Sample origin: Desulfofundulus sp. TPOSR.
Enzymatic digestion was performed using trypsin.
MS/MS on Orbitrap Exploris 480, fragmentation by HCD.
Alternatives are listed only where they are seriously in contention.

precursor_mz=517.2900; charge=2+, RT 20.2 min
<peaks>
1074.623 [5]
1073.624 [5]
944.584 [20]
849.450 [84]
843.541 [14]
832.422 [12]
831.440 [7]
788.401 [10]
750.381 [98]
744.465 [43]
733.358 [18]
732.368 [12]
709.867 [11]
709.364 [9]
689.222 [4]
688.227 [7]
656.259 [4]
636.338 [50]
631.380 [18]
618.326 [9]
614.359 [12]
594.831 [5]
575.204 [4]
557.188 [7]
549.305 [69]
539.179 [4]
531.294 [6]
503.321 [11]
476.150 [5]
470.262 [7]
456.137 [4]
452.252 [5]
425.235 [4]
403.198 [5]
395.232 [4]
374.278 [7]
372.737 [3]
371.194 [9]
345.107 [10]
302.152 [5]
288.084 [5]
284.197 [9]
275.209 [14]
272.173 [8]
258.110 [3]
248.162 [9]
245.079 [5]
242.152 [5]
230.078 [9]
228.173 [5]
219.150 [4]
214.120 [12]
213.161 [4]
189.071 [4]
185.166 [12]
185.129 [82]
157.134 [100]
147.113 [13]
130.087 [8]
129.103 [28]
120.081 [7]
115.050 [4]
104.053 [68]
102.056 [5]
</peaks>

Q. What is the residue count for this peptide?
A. It contains 10 residues.

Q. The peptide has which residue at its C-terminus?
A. Lysine (K).

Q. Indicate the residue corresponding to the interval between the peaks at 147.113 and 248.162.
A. It works out to 101.049, which fits threonine (T) (residue mass 101.048).

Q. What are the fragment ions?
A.
F immonium: 120.081
y1-18: 129.103
y1-17: 130.087
y1: 147.113
a2: 157.134
b2: 185.129
internal LV-28: 185.166
internal LV: 213.161
internal VN: 214.120
y2: 248.162
b3: 284.197
internal PGF: 302.152
y3: 395.232
internal PGFT: 403.198
y4: 452.252
y5-18: 531.294
y5: 549.305
y6-18: 618.326
y6: 636.338
y7-18: 732.368
y7-17: 733.358
y7: 750.381
y8-18: 831.440
y8-17: 832.422
y8: 849.450

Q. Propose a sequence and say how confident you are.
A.
* ALVNSPGFTK - 99%

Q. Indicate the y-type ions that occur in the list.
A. y1, y2, y3, y4, y5, y6, y7 and y8.